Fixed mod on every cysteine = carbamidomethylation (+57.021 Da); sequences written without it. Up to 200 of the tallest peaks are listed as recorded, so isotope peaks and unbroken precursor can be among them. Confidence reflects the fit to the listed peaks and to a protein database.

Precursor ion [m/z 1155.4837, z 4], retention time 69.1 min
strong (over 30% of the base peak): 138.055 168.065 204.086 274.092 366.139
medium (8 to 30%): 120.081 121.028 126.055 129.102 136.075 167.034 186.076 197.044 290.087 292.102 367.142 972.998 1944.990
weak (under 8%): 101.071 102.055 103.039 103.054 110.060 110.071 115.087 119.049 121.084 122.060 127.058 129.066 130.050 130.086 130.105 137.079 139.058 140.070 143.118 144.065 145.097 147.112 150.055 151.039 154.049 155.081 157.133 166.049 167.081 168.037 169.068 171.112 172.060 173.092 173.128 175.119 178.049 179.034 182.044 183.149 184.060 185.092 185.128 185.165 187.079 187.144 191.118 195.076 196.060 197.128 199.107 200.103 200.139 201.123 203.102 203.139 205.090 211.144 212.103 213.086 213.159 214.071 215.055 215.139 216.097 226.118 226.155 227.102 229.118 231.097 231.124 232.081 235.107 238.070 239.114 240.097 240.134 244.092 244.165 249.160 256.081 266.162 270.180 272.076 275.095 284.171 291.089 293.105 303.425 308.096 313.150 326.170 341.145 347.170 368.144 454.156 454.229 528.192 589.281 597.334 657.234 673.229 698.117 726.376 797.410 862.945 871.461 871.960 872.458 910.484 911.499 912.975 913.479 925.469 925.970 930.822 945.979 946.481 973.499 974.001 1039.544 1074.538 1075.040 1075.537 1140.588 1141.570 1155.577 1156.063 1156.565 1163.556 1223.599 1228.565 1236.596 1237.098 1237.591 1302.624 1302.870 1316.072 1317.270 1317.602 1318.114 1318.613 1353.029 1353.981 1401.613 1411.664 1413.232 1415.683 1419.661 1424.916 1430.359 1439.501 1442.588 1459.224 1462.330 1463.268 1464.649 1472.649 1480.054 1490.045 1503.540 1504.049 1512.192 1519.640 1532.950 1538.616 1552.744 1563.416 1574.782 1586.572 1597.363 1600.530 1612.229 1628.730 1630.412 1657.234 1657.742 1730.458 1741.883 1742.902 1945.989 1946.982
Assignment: GLGFN[+2876.9950]LTELAEAEIHK (confidence 90%)
Modifications: an N-glycan of composition HexNAc5Hex6NeuAc2NeuGc1 on N5 | Monoisotopic mass: 4617.8996 Da | Intensity explained: 71% | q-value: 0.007 | Source protein: Alpha-1-antiproteinase (SERPINA1, P34955) | Protein positions: 101-116 | Observed mass: 4617.906 Da | Residues the ladder does not order: G1-L2, G3-L6, T7-E8, E11-H15
Explained peaks: 102.055 is imm. E, 110.071 is imm. H, 120.081 is imm. F, 121.084 is imm. F iso1, 129.102 is y1-H2O, 130.086 is y1-NH3, 130.105 is y1-H2O iso1, 138.055 is ox HexNAc fragment, 139.058 is ox HexNAc fragment iso1, 143.118 is a2, 144.065 is ox HexNAc fragment, 147.112 is y1, 157.133 is internal LA-CO, 168.065 is ox HexNAc-2H2O, 169.068 is ox HexNAc-2H2O iso1, 171.112 is b2, 185.128 is internal LA, 186.076 is ox HexNAc-H2O, 187.079 is ox HexNAc-H2O iso1, 187.144 is internal LT-CO, 197.128 is internal LT-H2O, 203.102 is internal TE-CO, 204.086 is ox HexNAc, 205.090 is ox HexNAc iso1, 213.086 is internal TE-H2O, 215.139 is internal LT, 231.097 is internal TE, 266.162 is y2-H2O, 274.092 is ox NeuAc-H2O, 275.095 is ox NeuAc-H2O iso1, 290.087 is ox NeuGc-H2O, 291.089 is ox NeuGc-H2O iso1, 292.102 is ox NeuAc, 293.105 is ox NeuAc iso1, 308.096 is ox NeuGc, 366.139 is ox HexHexNAc, 367.142 is ox HexHexNAc iso1, 368.144 is ox HexHexNAc iso2, 528.192 is ox Hex2HexNAc, 657.234 is ox HexHexNAcNeuAc, 726.376 is y6, 797.410 is y7, 871.461 is Y0 2+, 871.960 is Y0 2+ iso1, 872.458 is Y0 2+ iso2, 910.484 is y8, 972.998 is Y1 2+, 973.499 is Y1 2+ iso1, 974.001 is Y1 2+ iso2, 1074.538 is Y2 2+, 1075.040 is Y2 2+ iso1, 1075.537 is Y2 2+ iso2, 1140.588 is y10, 1236.596 is Y4 2+, 1237.098 is Y4 2+ iso1, 1237.591 is Y4 2+ iso2, 1741.883 is Y0, 1944.990 is Y1, 1945.989 is Y1 iso1, 1946.982 is Y1 iso2

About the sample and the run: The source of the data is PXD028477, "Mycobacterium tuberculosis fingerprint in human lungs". The study's record names Homo sapiens and Mycobacterium tuberculosis H37Rv. Conditions of this sample: material: exhaled breath condensate; extract: total protein, trypsin digest. Proteolytic enzyme: trypsin. Recorded on Q Exactive HF-X.